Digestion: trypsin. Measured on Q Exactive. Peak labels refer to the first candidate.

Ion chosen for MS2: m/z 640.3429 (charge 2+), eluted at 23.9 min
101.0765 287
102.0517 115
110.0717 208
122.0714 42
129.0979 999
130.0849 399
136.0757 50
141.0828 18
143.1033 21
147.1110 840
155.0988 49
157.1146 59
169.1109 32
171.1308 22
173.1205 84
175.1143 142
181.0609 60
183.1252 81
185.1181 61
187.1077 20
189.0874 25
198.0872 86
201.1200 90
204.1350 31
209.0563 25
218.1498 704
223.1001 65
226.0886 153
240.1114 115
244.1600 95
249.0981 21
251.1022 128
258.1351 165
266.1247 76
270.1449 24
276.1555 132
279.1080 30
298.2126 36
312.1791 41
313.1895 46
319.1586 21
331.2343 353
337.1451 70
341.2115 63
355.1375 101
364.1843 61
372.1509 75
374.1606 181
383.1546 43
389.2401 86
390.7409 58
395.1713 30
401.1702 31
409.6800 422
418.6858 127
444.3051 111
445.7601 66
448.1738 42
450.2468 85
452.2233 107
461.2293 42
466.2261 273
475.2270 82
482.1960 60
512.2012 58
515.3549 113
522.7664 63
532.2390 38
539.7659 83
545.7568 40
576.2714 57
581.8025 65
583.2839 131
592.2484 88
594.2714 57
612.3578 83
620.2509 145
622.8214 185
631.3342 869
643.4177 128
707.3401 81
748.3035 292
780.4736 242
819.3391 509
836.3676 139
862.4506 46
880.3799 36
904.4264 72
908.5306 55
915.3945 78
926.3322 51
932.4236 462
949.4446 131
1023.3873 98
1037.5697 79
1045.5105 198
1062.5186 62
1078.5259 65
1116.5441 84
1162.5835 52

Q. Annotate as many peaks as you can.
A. 147.1110 (y1 +K), 218.1498 (y2 +A), 331.2343 (y3 +L), 515.3549 (y5 +AI), 643.4177 (y6 +Q), 780.4736 (y7 +H), 390.7409 (y7²⁺), 908.5306 (y8 +Q), 1037.5697 (y9 +E), 372.1509 (b3 +QNE), 836.3676 (b7), 418.6858 (b7²⁺), 949.4446 (b8 +I), 475.2270 (b8²⁺), 130.0849 (y1-NH3), 201.1200 (y2-NH3), 482.1960 (b4-H2O), 748.3035 (b6-NH3), 374.1606 (b6-H2O²⁺), 819.3391 (b7-NH3), 409.6800 (b7-H2O²⁺), 932.4236 (b8-NH3), 466.2261 (b8-H2O²⁺), 1045.5105 (b9-NH3), 522.7664 (b9-H2O²⁺), 1116.5441 (b10-NH3), 631.3342 (parent-H2O²⁺), 266.1247 (internal-QH), 298.2126 (internal-AIL), 313.1895 (internal-QAI), 450.2468 (internal-HQAI), 110.0717 (H immonium)

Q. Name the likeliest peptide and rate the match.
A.
- QNEQHQAILAK, 99%

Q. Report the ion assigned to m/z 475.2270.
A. m/z 475.2270 = b8²⁺; the first 8 residues (QNEQHQAI), charge 2+.

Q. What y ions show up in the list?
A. y1, y2, y3, y5, y6, y7, y8 and y9.

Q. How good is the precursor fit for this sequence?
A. Calc. m/z 640.3413, error +2.5 ppm.

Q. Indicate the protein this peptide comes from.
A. Small ArfGAP 1 (SMAP1, A0A8V0X320), residues 13 to 23.